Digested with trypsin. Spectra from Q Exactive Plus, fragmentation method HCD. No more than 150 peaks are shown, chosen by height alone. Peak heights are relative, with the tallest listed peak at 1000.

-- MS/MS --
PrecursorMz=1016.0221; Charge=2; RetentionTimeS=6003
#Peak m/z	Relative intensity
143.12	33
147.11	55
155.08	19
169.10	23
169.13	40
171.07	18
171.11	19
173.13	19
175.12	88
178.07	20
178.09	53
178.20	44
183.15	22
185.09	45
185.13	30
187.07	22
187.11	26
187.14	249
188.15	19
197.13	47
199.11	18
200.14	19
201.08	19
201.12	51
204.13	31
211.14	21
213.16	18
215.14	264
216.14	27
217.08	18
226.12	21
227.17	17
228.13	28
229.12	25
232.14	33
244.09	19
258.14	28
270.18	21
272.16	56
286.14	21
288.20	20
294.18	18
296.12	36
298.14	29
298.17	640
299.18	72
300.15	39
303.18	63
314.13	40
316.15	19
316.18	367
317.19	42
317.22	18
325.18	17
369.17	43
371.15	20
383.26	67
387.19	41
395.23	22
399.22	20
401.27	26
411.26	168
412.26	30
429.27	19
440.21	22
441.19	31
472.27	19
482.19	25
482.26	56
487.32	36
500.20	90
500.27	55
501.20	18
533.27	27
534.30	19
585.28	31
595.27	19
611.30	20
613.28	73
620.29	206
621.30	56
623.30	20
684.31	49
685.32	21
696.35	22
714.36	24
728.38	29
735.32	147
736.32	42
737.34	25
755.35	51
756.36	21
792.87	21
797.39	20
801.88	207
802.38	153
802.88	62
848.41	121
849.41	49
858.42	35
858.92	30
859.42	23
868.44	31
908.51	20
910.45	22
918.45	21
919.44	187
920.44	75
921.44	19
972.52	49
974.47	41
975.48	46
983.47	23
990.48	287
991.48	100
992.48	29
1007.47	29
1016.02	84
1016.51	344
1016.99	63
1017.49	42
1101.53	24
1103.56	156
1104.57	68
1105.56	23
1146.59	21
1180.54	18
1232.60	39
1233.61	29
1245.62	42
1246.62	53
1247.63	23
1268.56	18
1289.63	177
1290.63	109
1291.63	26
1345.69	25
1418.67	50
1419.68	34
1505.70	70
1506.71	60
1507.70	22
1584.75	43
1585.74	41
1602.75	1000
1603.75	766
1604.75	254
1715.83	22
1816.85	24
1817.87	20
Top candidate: TLTIPSEGEIAAIDSTEAGR
P(correct): 90%
Other candidates: none found
PTMs: none; Molecular formula: C85H143N23O34; Intensity explained: 75%; Cleavages seen: 17 of 19; Precursor neutral mass: 2030.030 Da; Order not shown by the fragments: T1-L2, T16-E17
What each peak is:
* 175.12 = y1
* 183.15 = internal IP-CO
* 185.09 = internal PS
* 185.13 = internal IA
* 187.07 = internal EG
* 187.14 = a2
* 188.15 = a2 13C
* 197.13 = b2-H2O
* 201.08 = internal EA
* 201.12 = internal ID-CO
* 211.14 = internal IP
* 215.14 = b2
* 216.14 = b2 13C
* 217.08 = internal SE
* 229.12 = internal ID
* 232.14 = y2
* 296.12 = internal PSE-H2O
* 298.17 = b3-H2O
* 299.18 = b3-H2O 13C
* 300.15 = internal GEI
* 303.18 = y3
* 314.13 = internal PSE
* 316.15 = internal IDS
* 316.18 = b3
* 317.19 = b3 13C
* 371.15 = internal PSEG
* 387.19 = internal AIDS
* 399.22 = internal TIPS
* 401.27 = a4
* 411.26 = b4-H2O
* 412.26 = b4-H2O 13C
* 429.27 = b4
* 500.20 = internal PSEGE
* 501.20 = internal PSEGE 13C
* 533.27 = y5
* 613.28 = internal PSEGEI
* 620.29 = y6
* 621.30 = y6 13C
* 735.32 = y7
* 736.32 = y7 13C
* 792.87 = y16-H2O 2+
* 801.88 = y16 2+
* 802.38 = y16 2+ 13C
* 802.88 = y16 2+ 13C2
* 848.41 = y8
* 849.41 = y8 13C
* 858.42 = y17 2+
* 858.92 = y17 2+ 13C
* 859.42 = y17 2+ 13C2
* 910.45 = b9-H2O
* 919.44 = y9
* 920.44 = y9 13C
* 921.44 = y9 13C2
* 990.48 = y10
* 991.48 = y10 13C
* 992.48 = y10 13C2
* 1016.02 = prec 2+
* 1103.56 = y11
* 1104.57 = y11 13C
* 1232.60 = y12
* 1233.61 = y12 13C
* 1289.63 = y13
* 1290.63 = y13 13C
* 1291.63 = y13 13C2
* 1418.67 = y14
* 1419.68 = y14 13C
* 1505.70 = y15
* 1506.71 = y15 13C
* 1507.70 = y15 13C2
* 1584.75 = y16-H2O
* 1602.75 = y16
* 1603.75 = y16 13C
* 1604.75 = y16 13C2
* 1715.83 = y17